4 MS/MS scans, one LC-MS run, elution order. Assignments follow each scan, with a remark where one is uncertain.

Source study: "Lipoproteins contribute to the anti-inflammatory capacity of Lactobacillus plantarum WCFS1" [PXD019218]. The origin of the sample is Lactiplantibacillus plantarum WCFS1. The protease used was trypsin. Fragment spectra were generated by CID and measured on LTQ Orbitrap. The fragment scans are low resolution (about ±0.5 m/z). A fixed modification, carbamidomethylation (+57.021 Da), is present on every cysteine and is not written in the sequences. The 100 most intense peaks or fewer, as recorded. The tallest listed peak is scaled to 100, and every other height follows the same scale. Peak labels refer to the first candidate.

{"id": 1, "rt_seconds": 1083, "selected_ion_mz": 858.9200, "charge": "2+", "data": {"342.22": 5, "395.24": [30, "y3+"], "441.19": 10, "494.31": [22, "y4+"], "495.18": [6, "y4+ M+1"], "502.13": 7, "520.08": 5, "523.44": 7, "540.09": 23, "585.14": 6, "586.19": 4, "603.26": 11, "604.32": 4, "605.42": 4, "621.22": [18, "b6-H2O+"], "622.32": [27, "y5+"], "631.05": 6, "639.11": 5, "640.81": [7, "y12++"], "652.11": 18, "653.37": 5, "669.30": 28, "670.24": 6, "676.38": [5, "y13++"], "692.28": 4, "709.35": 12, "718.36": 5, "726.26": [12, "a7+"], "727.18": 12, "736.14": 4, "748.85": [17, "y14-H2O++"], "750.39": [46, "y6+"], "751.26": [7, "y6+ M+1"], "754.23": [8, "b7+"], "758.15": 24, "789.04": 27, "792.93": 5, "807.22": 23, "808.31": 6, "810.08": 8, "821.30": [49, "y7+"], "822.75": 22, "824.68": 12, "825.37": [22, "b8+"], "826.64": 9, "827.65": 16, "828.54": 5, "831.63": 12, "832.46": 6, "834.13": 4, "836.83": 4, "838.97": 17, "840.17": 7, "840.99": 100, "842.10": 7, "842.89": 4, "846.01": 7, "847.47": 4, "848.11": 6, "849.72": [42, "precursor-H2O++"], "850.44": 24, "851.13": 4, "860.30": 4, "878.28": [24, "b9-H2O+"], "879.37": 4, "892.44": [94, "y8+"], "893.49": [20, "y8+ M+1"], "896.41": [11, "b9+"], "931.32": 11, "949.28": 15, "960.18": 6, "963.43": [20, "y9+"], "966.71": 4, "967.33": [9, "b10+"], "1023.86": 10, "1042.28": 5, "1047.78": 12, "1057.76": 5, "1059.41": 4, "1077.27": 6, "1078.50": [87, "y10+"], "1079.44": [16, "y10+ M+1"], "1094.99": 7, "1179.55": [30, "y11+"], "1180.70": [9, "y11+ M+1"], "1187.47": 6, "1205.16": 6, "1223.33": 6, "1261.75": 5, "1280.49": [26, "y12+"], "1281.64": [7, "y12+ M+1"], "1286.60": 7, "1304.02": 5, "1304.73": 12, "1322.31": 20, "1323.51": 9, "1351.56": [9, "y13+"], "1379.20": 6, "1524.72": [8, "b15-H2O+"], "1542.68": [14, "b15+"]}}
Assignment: TTYATTN(deam)AAAQQVGYR
Chance of being right: 99%
Precursor error: +8.1 ppm
Share of listed intensity explained: 49%
From protein: Lipoprotein (lp_1812, F9UPF5)
Protein positions: 160-175

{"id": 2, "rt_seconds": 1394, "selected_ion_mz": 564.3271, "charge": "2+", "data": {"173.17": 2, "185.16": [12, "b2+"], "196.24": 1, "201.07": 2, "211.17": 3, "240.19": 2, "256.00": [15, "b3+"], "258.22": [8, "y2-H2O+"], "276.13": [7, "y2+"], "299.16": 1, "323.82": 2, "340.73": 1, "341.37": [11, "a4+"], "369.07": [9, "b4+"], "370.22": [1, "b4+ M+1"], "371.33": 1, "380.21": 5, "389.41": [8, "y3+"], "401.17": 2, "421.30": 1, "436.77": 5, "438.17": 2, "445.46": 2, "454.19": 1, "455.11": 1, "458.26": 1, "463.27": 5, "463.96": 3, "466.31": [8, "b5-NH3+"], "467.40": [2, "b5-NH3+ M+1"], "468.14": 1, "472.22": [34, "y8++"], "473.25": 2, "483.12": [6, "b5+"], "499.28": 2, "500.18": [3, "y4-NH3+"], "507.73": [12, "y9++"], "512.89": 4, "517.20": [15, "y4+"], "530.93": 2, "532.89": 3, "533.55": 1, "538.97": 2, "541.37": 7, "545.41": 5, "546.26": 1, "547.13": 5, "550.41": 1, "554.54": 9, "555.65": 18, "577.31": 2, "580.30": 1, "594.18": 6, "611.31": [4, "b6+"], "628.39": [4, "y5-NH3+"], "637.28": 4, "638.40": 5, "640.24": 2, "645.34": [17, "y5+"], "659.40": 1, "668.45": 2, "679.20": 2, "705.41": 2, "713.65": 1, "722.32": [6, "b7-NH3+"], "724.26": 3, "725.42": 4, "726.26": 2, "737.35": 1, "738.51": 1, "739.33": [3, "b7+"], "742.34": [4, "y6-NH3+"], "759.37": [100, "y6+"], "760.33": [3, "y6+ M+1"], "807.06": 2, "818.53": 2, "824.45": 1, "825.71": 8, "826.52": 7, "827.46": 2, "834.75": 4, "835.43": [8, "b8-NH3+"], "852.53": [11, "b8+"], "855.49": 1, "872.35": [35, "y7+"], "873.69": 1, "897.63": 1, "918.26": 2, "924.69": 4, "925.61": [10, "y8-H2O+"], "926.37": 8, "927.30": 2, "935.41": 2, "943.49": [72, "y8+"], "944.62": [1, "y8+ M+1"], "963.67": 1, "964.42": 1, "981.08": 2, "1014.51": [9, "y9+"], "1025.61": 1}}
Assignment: LAALNQQLT(fo)K
Chance of being right: 90%
Precursor error: +4.5 ppm
Share of listed intensity explained: 68%
From protein: Lipoprotein (lp_1812, F9UPF5)
Protein positions: 89-98

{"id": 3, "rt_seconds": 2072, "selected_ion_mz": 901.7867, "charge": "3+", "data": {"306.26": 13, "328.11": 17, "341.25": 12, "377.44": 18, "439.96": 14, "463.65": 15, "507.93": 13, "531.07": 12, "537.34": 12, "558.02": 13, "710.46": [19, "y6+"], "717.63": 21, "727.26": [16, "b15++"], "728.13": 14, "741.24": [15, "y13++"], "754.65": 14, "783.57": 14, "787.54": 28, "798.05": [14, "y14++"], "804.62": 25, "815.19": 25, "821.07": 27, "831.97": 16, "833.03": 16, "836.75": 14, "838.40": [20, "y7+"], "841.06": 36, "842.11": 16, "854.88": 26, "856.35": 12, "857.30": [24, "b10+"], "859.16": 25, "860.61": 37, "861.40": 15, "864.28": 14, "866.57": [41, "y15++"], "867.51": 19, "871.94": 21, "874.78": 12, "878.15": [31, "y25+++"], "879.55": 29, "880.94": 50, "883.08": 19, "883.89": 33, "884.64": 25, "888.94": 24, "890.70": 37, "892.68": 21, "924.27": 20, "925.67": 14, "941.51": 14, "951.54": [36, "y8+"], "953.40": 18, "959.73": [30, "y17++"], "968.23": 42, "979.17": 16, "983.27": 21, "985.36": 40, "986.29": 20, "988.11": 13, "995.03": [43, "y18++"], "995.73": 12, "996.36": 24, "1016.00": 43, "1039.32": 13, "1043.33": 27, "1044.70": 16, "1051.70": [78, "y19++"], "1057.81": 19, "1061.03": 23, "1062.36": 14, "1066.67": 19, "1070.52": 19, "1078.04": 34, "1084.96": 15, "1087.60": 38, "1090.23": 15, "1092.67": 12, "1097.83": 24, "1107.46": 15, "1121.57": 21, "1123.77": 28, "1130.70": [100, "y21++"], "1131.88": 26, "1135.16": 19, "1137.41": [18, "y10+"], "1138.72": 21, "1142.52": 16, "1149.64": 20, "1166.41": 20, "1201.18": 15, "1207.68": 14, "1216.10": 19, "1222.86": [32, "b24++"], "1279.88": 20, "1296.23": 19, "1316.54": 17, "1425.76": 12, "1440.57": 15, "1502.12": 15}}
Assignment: AGDTVSAIAADHNTT(fo)IDAIQQANHLK
Chance of being right: 45%
Also possible: AGDTVSAIAADHNT(fo)TIDAIQQANHLK (40%)
From protein: Extracellular transglycosylase (lp_0304, F9UTQ8)
Protein positions: 33-58

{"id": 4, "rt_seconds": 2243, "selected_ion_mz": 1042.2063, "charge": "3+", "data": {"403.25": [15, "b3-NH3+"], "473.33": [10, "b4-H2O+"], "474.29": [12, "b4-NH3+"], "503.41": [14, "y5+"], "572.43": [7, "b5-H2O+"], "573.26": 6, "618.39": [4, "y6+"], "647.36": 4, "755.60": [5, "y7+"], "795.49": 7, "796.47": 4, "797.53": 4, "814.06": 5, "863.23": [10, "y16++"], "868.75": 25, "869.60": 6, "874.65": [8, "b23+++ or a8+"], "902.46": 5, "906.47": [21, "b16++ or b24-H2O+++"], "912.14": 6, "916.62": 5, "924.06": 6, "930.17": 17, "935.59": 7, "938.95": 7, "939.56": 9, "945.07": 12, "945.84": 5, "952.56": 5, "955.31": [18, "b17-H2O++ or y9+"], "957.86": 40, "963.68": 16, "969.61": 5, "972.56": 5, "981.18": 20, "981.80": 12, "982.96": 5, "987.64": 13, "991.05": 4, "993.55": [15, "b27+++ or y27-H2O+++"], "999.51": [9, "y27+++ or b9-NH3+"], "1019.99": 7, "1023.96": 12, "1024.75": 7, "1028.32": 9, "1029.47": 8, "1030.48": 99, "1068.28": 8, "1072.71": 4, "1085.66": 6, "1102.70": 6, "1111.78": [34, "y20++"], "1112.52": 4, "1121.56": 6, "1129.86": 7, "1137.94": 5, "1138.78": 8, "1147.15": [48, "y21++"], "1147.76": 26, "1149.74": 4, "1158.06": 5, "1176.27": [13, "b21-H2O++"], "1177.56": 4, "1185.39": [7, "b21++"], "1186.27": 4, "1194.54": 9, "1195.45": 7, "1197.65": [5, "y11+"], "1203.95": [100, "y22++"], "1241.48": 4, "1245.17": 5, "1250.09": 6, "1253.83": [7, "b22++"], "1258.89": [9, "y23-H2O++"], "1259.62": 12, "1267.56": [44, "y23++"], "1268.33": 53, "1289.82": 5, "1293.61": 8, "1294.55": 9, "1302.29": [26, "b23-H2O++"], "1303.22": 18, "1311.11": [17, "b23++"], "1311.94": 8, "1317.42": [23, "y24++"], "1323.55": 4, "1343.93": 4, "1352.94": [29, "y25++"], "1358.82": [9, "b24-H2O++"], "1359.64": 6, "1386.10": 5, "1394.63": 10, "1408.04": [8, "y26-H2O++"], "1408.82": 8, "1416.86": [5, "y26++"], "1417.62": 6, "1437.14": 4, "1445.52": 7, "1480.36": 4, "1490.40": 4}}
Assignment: QYQAVKLANGYYNAARDELSIHDLATAK selected as M+1
Chance of being right: 98%
Share of listed intensity explained: 43%
From protein: Lipoprotein (lp_0473, F9UKV7)
Protein positions: 131-158